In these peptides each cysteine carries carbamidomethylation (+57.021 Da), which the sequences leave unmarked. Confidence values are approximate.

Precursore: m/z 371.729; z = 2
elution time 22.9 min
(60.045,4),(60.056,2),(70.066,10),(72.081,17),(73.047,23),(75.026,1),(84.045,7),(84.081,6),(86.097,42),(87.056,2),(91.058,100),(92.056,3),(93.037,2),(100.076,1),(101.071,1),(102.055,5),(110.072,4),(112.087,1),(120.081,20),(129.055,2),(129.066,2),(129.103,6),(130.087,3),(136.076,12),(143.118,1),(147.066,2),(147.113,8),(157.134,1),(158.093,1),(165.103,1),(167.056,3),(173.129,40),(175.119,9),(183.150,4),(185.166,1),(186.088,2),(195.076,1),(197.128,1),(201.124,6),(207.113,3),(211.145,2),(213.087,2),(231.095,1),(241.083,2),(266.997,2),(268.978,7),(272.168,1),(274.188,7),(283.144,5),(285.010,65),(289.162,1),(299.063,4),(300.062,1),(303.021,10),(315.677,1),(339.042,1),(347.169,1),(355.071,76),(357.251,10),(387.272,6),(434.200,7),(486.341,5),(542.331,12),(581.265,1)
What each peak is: {"y_1 +K": 147.113, "y_3 +PI": 357.251, "y_5 +GQ": 542.331, "b_2 +SL": 201.124, "y_1-H2O": 129.103, "y_1-NH3": 130.087, "a_1": 60.045, "a_2": 173.129, "imm(P)": 70.066, "imm(Q-NH3)": 84.045, "imm(K-NH3)": 84.081, "imm(L/I)": 86.097, "imm(Q)": 101.071}
Best match: SLGQPIK - moderate

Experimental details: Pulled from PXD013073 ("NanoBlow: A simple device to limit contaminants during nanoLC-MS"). Derived from Mus musculus. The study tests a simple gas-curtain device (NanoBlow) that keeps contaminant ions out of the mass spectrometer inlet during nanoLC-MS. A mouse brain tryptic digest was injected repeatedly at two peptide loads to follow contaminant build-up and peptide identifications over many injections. Conditions of this sample: material: brain tryptic digest; dose: 100 ng peptide injected. The sample was digested using trypsin. Precursors were fragmented using HCD; instrument: Q Exactive.